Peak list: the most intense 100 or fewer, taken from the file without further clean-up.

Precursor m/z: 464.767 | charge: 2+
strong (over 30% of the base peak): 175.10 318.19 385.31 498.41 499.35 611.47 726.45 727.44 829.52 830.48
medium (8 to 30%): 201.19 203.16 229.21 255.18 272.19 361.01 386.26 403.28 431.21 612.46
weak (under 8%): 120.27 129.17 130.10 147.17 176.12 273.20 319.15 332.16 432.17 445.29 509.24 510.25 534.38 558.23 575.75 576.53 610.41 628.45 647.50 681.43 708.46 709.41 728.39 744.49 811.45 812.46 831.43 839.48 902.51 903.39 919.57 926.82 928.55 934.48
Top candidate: VCDIILPR (confident)
Modified residues: none
Molecular formula: C41H73N11O11S
Theoretical neutral mass: 927.5212 Da
Cleavages seen: 6 of 7
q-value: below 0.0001
Protein: Pre-mRNA-splicing factor 38A (Prpf38a, Q4FK66)
Stretches of unproven order: P7-R8
Assigned peaks:
| m/z | ion |
|---|---|
| 175.10 | a2 or y1 |
| 203.16 | b2 |
| 255.18 | y2-17 |
| 272.19 | y2 |
| 318.19 | b3 |
| 385.31 | y3 |
| 386.26 | y3 13C |
| 403.28 | a4 |
| 431.21 | b4 |
| 432.17 | b4 13C |
| 498.41 | y4 |
| 499.35 | y4 13C |
| 611.47 | y5 |
| 612.46 | y5 13C |
| 708.46 | y6-18 |
| 709.41 | y6-17 |
| 726.45 | y6 |
| 727.44 | y6 13C |
| 811.45 | y7-18 |
| 812.46 | y7-17 |
| 829.52 | y7 |
| 830.48 | y7 13C |

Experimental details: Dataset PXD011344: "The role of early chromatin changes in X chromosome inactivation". organism=Mus musculus. Sample conditions: strain: TX1072 female embryonic stem cell line or derived clone; material: embryonic stem cell nuclear extract; extract: anti-FLAG immunoprecipitation, on-bead digest. Protease used: trypsin. Precursors were fragmented using HCD; instrument: Orbitrap Fusion. Fragments were measured at unit resolution, so match them within 0.5 m/z.